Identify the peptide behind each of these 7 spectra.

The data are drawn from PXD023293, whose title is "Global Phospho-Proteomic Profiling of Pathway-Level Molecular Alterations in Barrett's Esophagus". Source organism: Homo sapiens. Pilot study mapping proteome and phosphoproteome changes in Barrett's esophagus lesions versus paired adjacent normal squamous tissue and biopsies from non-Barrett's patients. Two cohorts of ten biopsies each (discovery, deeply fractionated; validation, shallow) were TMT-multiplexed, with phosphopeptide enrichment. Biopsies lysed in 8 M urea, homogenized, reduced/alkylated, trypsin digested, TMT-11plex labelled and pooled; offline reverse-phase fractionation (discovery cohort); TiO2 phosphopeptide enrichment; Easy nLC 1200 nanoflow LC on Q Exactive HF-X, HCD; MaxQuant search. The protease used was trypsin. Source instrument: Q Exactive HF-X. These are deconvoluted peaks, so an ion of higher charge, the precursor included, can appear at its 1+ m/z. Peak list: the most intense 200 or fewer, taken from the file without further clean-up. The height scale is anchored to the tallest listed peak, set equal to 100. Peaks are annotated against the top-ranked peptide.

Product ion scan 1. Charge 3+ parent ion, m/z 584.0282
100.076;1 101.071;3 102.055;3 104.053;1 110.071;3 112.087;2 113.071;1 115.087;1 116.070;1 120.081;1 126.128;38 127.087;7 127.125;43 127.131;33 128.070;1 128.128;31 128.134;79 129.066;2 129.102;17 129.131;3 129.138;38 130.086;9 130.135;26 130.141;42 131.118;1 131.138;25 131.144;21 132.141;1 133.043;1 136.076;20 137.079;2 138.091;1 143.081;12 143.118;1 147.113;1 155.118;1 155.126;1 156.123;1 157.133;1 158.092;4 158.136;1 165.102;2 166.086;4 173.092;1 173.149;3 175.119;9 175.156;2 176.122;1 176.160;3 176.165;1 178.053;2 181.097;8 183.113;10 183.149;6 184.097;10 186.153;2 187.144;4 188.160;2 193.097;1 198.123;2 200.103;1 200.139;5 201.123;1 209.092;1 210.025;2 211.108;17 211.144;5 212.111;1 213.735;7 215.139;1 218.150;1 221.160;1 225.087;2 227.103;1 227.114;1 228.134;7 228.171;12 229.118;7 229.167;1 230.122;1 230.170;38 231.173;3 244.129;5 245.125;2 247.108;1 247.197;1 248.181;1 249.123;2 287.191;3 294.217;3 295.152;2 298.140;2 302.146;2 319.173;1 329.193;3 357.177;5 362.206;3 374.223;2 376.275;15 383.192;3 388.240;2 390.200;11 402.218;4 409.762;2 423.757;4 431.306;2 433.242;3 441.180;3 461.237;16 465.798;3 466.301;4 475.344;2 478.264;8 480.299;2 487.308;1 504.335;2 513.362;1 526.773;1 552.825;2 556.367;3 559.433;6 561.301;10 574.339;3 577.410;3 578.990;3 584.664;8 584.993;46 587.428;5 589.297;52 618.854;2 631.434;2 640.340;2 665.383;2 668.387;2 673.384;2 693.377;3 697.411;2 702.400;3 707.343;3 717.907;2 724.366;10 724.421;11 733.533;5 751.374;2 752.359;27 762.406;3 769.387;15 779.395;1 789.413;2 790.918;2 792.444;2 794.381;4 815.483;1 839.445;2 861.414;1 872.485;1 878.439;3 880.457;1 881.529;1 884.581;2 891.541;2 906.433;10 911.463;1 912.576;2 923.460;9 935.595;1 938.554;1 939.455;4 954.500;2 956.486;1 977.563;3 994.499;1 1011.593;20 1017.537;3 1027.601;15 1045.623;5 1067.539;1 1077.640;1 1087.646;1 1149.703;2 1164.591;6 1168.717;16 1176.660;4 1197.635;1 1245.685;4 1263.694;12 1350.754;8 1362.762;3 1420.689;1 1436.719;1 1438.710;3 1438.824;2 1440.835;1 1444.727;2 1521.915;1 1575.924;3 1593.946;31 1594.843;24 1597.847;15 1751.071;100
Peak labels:
101.071	Q immonium
126.128	reporter ion
127.125	reporter ion
127.131	reporter ion
128.128	reporter ion
128.134	reporter ion
129.131	reporter ion
129.138	reporter ion
130.135	reporter ion
130.141	reporter ion
131.138	reporter ion
131.144	reporter ion
132.141	reporter ion 13C
230.170	cleaved tag
231.173	cleaved tag 13C
287.191	b1
374.223	b2
376.275	y1
574.339	b4
702.400	b5
733.533	y2
815.483	b6
935.595	y4
1017.537	b8
Candidate: [+229.1629]-GSSIQLSDK[+229.1629]K[+229.1629] - probable
Chemical formula: C68[13C]12H139N16[15N]3O23
Theoretical neutral mass: 1749.0605 Da

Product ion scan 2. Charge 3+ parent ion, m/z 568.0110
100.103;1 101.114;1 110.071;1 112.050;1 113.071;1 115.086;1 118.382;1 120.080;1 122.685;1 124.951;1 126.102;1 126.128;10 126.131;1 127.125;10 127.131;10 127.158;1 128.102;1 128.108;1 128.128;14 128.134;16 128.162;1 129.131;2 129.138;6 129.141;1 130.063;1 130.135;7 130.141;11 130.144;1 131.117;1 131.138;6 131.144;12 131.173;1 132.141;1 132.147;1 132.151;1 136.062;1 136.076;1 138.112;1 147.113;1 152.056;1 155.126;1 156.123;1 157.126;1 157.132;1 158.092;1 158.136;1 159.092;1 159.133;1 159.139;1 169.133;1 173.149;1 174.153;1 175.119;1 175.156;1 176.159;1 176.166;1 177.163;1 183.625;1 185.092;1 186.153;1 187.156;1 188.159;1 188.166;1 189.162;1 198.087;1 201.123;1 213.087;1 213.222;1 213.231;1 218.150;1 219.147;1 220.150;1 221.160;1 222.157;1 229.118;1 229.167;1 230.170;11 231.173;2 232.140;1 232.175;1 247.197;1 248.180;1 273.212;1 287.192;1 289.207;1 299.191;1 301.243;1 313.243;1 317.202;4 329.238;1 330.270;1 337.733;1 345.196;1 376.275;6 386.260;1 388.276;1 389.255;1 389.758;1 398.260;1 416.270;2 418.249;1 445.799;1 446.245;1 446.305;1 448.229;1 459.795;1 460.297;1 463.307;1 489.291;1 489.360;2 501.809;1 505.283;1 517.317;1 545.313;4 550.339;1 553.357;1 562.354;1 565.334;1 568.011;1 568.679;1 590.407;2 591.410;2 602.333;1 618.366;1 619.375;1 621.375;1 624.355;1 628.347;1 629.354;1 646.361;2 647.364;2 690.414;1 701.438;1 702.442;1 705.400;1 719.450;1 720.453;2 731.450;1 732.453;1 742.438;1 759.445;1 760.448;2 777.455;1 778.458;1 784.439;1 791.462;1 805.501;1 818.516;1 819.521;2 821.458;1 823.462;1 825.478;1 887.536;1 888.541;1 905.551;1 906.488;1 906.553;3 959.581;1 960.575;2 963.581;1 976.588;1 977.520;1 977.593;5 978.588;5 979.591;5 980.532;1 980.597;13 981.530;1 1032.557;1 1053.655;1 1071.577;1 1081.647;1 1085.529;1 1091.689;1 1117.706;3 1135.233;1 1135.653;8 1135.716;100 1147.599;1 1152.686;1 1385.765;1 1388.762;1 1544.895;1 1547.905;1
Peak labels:
126.128	reporter ion
126.131	reporter ion
127.125	reporter ion
127.131	reporter ion
128.128	reporter ion
128.134	reporter ion
129.131	reporter ion
129.138	reporter ion
129.141	reporter ion
130.135	reporter ion
130.141	reporter ion
130.144	reporter ion
131.138	reporter ion
131.144	reporter ion
132.141	reporter ion 13C
132.147	reporter ion 13C
136.076	Y immonium
230.170	cleaved tag
231.173	cleaved tag 13C
232.175	cleaved tag 13C2
289.207	a1
317.202	b1
337.733	b2 2+
376.275	y1
459.795	b4 2+
460.297	b4 2+ 13C
463.307	y2
550.339	y3
568.011	p 3+
621.375	y4
784.439	y5
805.501	b3
1053.655	a5
1081.647	b5
1135.653	b6-NH3
1152.686	b6
Candidate: [+229.1629]-SK[+229.1629]MIYASSK[+229.1629] - probable
Chemical formula: C68[13C]12H135N14[15N]3O20S
Theoretical neutral mass: 1701.0104 Da

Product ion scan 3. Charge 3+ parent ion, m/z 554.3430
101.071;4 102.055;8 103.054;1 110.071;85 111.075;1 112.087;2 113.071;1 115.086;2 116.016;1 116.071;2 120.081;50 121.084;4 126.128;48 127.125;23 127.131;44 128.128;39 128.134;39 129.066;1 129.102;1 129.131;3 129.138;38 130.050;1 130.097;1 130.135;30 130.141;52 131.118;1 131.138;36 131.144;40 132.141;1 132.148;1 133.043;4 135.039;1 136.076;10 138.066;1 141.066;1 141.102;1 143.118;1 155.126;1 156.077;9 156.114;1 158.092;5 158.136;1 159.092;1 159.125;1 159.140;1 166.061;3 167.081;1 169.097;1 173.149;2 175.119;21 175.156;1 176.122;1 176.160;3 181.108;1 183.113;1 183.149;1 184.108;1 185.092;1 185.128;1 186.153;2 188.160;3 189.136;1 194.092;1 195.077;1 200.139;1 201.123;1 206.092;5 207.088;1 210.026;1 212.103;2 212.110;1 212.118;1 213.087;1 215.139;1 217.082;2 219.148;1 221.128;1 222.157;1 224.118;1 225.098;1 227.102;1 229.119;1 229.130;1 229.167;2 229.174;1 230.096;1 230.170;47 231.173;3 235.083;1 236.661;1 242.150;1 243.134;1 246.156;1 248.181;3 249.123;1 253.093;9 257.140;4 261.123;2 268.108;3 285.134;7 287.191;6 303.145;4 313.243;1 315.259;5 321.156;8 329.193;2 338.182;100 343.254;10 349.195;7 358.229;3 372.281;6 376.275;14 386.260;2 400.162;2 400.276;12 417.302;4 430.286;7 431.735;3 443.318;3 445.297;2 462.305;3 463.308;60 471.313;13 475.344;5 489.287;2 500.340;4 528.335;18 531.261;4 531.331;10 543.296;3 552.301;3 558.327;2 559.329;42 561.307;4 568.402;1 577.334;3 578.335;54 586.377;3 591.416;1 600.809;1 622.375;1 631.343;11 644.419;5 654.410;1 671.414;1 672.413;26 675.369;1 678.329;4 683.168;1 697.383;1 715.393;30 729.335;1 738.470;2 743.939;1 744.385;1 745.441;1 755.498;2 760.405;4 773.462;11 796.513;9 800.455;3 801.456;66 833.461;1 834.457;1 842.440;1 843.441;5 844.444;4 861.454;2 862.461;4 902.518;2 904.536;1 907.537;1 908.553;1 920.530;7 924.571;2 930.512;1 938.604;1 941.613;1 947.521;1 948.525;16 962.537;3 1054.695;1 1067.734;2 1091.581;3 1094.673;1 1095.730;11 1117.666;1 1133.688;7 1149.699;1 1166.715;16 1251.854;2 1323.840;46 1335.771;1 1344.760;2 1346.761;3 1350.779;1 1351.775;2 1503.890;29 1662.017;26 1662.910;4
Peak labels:
101.071	Q immonium
112.087	R-NH3 immonium
126.128	reporter ion
127.125	reporter ion
127.131	reporter ion
128.128	reporter ion
128.134	reporter ion
129.131	reporter ion
129.138	reporter ion
130.135	reporter ion
130.141	reporter ion
131.138	reporter ion
131.144	reporter ion
132.141	reporter ion 13C
132.148	reporter ion 13C
136.076	Y immonium
158.092	y1-NH3
175.119	y1
176.122	y1 13C
230.170	cleaved tag
231.173	cleaved tag 13C
287.191	b1
321.156	y2-NH3
338.182	y2
372.281	a2
400.276	b2
500.340	a3
528.335	b3
568.402	PLK[+229.1629] internal
586.377	K[+229.1629]LD internal
622.375	y8-H2O 2+
738.470	b5
796.513	PLK[+229.1629]LD internal
1067.734	a6
1095.730	b6
1133.688	y7
1323.840	b8
Candidate: [+229.1629]-GLQPLK[+229.1629]LDYR - secure
Chemical formula: C71[13C]8H131N17[15N]2O19
Theoretical neutral mass: 1660.0078 Da

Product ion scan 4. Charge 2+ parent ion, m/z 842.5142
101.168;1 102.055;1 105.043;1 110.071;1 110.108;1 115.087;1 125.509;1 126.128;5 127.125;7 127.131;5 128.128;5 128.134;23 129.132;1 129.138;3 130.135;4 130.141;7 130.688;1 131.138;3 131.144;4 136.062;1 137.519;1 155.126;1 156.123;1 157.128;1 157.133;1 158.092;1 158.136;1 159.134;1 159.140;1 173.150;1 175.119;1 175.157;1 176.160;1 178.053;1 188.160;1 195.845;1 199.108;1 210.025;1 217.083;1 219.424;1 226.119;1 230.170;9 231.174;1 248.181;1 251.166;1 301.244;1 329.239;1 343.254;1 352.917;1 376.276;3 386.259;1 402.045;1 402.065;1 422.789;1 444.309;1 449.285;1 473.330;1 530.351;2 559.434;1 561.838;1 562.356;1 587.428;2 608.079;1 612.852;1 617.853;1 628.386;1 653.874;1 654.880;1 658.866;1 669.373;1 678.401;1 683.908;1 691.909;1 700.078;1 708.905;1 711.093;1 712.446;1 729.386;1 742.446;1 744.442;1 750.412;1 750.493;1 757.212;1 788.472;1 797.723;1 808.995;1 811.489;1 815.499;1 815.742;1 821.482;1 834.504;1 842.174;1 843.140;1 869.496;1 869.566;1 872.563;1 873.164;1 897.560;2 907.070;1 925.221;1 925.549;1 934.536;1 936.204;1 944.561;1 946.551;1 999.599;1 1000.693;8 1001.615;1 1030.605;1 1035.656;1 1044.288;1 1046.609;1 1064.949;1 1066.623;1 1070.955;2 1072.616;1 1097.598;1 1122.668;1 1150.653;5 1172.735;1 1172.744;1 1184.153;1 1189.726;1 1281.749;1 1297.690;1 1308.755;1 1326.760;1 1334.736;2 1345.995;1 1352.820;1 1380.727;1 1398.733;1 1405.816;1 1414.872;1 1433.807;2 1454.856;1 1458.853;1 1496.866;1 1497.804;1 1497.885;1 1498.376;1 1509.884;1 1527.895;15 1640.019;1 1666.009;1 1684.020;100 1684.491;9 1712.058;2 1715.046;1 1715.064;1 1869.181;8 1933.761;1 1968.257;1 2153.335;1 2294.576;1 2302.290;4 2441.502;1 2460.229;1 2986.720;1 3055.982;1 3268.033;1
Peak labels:
126.128	reporter ion
127.125	reporter ion
127.131	reporter ion
128.128	reporter ion
128.134	reporter ion
129.132	reporter ion
129.138	reporter ion
130.135	reporter ion
130.141	reporter ion
131.138	reporter ion
131.144	reporter ion
230.170	cleaved tag
231.174	cleaved tag 13C
376.276	y1
559.434	a1
561.838	b5 2+
562.356	y2
587.428	b1
654.880	b6 2+
750.493	b2
869.566	a3
897.560	b3
934.536	y5
1097.598	y6
1122.668	b5
1308.755	b6
1684.020	p
Candidate: [+229.1629]-K[+229.1629]YFPQWK[+229.1629] - probable
Chemical formula: C75[13C]12H129N14[15N]3O16
Theoretical neutral mass: 1683.0117 Da

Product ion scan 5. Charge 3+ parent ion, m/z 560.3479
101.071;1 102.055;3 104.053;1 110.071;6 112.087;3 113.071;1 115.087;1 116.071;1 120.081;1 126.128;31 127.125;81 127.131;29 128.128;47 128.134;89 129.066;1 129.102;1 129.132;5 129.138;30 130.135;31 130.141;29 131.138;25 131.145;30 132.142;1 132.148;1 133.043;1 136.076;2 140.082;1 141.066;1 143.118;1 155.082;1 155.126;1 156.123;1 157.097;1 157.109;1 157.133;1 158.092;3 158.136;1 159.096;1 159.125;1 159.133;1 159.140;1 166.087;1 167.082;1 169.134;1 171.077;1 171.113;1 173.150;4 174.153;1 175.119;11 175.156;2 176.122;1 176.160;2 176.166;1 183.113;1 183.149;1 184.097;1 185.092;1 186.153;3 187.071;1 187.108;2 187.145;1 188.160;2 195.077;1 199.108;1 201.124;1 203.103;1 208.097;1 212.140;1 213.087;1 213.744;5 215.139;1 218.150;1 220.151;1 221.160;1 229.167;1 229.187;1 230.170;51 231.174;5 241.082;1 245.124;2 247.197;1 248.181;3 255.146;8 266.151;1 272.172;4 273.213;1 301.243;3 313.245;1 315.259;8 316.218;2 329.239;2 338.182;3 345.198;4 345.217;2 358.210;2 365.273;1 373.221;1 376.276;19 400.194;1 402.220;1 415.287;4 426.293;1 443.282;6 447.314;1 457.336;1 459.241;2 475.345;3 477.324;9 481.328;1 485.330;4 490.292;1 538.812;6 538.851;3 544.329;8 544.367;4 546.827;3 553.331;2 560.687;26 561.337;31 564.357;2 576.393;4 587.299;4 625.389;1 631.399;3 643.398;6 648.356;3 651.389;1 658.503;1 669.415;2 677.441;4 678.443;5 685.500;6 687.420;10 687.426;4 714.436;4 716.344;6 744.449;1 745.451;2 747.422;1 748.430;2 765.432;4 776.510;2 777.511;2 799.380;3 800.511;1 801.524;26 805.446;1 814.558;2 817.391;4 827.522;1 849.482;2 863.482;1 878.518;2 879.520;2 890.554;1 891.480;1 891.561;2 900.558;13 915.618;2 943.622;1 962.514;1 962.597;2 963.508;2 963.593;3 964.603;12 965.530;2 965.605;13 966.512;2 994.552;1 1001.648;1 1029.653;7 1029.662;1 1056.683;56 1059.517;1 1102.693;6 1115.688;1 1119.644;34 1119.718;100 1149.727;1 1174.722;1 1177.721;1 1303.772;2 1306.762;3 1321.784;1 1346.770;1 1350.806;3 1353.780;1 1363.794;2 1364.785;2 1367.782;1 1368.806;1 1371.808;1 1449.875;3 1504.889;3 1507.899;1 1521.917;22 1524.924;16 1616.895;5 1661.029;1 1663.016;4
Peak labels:
126.128	reporter ion
127.125	reporter ion
127.131	reporter ion
128.128	reporter ion
128.134	reporter ion
129.132	reporter ion
129.138	reporter ion
130.135	reporter ion
130.141	reporter ion
131.138	reporter ion
131.145	reporter ion
132.142	reporter ion 13C
132.148	reporter ion 13C
230.170	cleaved tag
231.174	cleaved tag 13C
301.243	a1
329.239	b1
376.276	y1
477.324	y2
564.357	y3
651.389	y4
658.503	a2
747.422	y5-H2O
765.432	y5
801.524	b3
878.518	y6
1115.688	b6
1303.772	b8
1350.806	y8
Candidate: [+229.1629]-VK[+229.1629]DINSSTK[+229.1629] - probable
Chemical formula: C65[13C]12H134N15[15N]3O22
Theoretical neutral mass: 1678.0234 Da

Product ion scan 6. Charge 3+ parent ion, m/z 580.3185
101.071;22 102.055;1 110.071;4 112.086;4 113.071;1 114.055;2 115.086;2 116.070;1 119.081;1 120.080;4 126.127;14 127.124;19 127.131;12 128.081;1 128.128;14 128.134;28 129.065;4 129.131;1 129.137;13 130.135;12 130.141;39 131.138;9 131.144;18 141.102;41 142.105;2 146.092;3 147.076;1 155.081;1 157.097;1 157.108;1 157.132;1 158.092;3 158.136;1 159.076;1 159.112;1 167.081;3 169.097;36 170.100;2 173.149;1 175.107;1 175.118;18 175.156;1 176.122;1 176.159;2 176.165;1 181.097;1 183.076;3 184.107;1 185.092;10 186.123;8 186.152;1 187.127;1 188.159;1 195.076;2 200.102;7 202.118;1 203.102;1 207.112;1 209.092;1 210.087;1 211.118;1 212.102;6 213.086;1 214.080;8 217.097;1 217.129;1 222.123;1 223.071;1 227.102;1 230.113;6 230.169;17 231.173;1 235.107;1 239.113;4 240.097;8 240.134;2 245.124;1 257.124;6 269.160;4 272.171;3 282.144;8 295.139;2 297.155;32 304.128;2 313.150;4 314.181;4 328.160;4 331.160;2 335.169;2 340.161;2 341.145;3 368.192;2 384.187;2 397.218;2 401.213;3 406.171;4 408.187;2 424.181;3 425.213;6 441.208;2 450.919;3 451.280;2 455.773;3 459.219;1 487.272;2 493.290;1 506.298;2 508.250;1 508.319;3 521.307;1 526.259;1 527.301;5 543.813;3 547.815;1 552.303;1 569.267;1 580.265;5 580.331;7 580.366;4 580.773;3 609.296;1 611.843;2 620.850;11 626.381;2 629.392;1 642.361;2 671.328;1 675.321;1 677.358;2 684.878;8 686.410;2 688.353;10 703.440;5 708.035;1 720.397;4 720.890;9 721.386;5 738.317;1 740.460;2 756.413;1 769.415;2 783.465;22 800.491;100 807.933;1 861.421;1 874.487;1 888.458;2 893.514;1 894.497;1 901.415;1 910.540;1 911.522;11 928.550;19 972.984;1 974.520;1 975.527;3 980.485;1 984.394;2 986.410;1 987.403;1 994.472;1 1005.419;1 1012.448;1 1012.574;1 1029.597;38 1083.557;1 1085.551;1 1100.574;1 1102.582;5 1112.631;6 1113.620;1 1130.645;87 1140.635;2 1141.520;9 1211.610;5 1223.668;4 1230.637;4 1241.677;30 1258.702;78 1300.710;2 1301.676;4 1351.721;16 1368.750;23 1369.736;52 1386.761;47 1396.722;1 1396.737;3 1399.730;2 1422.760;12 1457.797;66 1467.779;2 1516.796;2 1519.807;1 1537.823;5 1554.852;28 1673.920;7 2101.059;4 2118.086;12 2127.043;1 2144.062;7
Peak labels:
101.071	Q immonium
112.086	R-NH3 immonium
114.055	b1
126.127	reporter ion
127.124	reporter ion
127.131	reporter ion
128.128	reporter ion
128.134	reporter ion
129.131	reporter ion
129.137	reporter ion
130.135	reporter ion
130.141	reporter ion
131.138	reporter ion
131.144	reporter ion
141.102	AP-CO internal
142.105	AP-CO internal 13C
155.081	PG internal
157.097	a2
157.108	y1-H2O
158.092	y1-NH3
167.081	b2-H2O
169.097	AP internal
170.100	AP internal 13C
175.107	TT-CO internal
175.118	y1
176.122	y1 13C
185.092	b2
200.102	AQ internal
202.118	QT-CO internal
203.102	TT internal
212.102	PGG internal
230.113	QT internal
230.169	cleaved tag
231.173	cleaved tag 13C
240.134	APA internal
257.124	QQ internal
282.144	b3
297.155	PAQ internal
313.150	QTT-H2O internal
328.160	AQQ internal
331.160	QTT internal
335.169	b4-H2O
340.161	QPGG internal
368.192	APAQ internal
384.187	TQPG internal
425.213	PAQQ internal
459.219	QQTT internal
506.298	y8-H2O 2+
526.259	PAQQT internal
609.296	b6
620.850	y10-H2O 2+
626.381	PGGGK[+229.1629] internal
629.392	y4-NH3
684.878	y11-H2O 2+
686.410	y5-NH3
703.440	y5
720.397	y12-H2O 2+
720.890	y12-NH3 2+
721.386	y12-NH3 2+ 13C
769.415	y13-NH3 2+
783.465	y6-NH3
800.491	y6
911.522	y7-NH3
928.550	y7
1012.574	y8-NH3
1029.597	y8
1112.631	y9-H2O
1113.620	y9-NH3
1130.645	y9
1241.677	y10-NH3
1258.702	y10
1368.750	y11-H2O
1369.736	y11-NH3
1386.761	y11
1457.797	y12
1537.823	y13-NH3
1554.852	y13
Candidate: [+42.0106]-AAPAQQTTQPGGGK[+229.1629]R - secure
Chemical formula: C70[13C]4H124N23[15N]O24
Theoretical neutral mass: 1737.9325 Da

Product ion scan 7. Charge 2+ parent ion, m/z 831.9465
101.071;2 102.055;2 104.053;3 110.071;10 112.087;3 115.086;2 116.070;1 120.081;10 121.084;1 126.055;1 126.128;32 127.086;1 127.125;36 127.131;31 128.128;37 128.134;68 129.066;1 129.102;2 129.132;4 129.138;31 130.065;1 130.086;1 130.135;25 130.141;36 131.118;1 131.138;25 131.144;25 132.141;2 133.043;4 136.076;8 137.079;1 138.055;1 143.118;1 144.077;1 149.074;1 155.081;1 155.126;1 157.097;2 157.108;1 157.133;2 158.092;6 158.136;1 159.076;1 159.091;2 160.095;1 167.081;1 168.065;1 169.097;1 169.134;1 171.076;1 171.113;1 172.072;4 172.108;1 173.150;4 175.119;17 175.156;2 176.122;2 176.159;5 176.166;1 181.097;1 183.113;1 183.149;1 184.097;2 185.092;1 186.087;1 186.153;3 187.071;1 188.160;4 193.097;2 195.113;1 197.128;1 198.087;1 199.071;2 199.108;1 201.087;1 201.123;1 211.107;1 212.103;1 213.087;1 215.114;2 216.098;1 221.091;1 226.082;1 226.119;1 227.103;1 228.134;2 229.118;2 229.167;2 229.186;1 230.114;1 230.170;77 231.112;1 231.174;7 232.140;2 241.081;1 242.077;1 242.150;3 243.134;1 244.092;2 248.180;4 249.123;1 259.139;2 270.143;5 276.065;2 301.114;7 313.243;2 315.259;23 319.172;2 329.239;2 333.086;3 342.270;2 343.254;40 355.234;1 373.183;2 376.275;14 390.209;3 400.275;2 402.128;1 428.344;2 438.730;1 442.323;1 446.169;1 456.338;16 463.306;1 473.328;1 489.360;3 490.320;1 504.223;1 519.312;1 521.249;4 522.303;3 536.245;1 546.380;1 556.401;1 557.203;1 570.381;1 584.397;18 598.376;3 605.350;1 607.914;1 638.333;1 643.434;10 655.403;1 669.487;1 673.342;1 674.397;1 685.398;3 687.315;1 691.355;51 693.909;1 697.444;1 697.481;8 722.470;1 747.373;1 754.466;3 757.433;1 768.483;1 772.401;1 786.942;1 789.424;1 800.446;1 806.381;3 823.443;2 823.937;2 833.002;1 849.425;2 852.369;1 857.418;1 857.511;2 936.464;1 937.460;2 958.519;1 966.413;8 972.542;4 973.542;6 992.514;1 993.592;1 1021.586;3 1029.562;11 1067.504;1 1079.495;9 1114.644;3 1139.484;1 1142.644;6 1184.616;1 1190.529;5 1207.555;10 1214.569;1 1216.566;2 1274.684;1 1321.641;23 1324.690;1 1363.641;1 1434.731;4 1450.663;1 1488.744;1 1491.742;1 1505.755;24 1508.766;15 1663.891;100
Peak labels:
101.071	Q immonium
104.053	M immonium
112.087	R-NH3 immonium
126.128	reporter ion
127.125	reporter ion
127.131	reporter ion
128.128	reporter ion
128.134	reporter ion
129.132	reporter ion
129.138	reporter ion
130.135	reporter ion
130.141	reporter ion
131.138	reporter ion
131.144	reporter ion
132.141	reporter ion 13C
133.043	C(cam) immonium
157.108	y1-H2O
158.092	y1-NH3
175.119	y1
176.122	y1 13C
198.087	ASG-H2O internal
215.114	y2-NH3
216.098	ASG internal
230.170	cleaved tag
231.174	cleaved tag 13C
232.140	y2
315.259	a1
319.172	y3
333.086	C[+57.0215]DG internal
343.254	b1
355.234	IQL internal
373.183	y4-NH3
390.209	y4
428.344	a2
446.169	LC[+57.0215]DG internal
456.338	b2
504.223	y5-NH3
521.249	y5
556.401	a3
584.397	b3
669.487	a4
673.342	y7-H2O
691.355	y7
697.481	b4
806.381	y8
857.511	b5
966.413	y9
972.542	b6
1029.562	b7
1079.495	y10
1114.644	a8
1142.644	b8
1190.529	y11-NH3
1207.555	y11
Candidate: [+229.1629]-IIQLC[+57.0215]DGIMASGR - secure
Chemical formula: C67[13C]4H124N19[15N]O21S2
Theoretical neutral mass: 1661.8796 Da